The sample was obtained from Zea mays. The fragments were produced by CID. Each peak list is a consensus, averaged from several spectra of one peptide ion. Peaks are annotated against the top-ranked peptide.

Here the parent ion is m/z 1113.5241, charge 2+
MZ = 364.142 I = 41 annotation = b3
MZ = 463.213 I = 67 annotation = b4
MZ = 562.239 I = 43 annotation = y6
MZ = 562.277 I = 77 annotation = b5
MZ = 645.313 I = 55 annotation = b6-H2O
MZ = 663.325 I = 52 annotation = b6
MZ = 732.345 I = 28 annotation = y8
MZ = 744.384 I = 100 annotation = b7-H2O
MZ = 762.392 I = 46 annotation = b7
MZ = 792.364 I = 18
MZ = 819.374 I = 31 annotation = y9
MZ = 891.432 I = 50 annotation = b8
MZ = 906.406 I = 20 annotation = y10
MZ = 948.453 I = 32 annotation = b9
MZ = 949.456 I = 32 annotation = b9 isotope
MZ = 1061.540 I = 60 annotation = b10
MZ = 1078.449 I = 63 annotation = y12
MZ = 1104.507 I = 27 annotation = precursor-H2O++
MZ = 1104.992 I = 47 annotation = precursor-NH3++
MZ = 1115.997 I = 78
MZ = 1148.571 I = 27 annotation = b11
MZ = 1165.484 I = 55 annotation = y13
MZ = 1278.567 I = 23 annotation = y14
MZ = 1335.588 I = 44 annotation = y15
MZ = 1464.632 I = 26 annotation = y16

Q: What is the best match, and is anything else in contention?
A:
1) EAYVVTVEGLSGDSSGLDADGGK (confident)